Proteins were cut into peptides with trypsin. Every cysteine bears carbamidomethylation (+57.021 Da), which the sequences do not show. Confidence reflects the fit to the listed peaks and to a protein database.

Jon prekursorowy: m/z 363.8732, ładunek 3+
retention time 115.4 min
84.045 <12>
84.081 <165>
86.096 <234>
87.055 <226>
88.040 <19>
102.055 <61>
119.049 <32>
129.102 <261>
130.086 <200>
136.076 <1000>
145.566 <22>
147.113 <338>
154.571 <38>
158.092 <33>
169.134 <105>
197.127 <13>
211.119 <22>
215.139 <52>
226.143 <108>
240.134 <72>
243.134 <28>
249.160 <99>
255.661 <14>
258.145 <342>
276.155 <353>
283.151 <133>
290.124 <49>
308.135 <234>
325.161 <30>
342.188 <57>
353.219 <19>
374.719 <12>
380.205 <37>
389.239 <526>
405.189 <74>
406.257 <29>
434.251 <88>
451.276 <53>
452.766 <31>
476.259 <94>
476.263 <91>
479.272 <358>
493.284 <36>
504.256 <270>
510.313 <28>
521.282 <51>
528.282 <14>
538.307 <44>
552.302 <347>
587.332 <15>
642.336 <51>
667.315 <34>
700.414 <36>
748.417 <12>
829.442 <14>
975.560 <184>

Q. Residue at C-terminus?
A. It is lysine (K).

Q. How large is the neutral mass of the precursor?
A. Neutral mass: 1088.598 Da; formula: (m/z − 1.00728) × 3.

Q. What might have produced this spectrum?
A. {"NARPVYLEK": 0.99}

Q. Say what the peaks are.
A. 84.045 E-18 immonium; 84.081 K-17 immonium; 86.096 L/I immonium; 87.055 a1; 102.055 E immonium; 129.102 y1-18; 130.086 y1-17; 136.076 Y immonium; 147.113 y1; 158.092 a2; 169.134 int PV-28; 197.127 int PV; 211.119 b4-18^2; 215.139 int LE-28; 243.134 int LE; 258.145 y2-18; 276.155 y2; 325.161 b3-17; 342.188 b3; 374.719 y6^2; 389.239 y3; 452.766 y7^2; 510.313 a5; 521.282 b5-17; 538.307 b5; 552.302 y4; 748.417 y6; 975.560 y8

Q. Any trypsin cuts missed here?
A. None.

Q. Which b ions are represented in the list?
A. b3 and b5.

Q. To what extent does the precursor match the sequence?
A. The error is -0.1 ppm relative to the theoretical m/z of 363.8732.

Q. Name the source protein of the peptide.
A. Superoxide dismutase [Fe] (sodB, P43312, Helicobacter pylori), residues 168 to 176.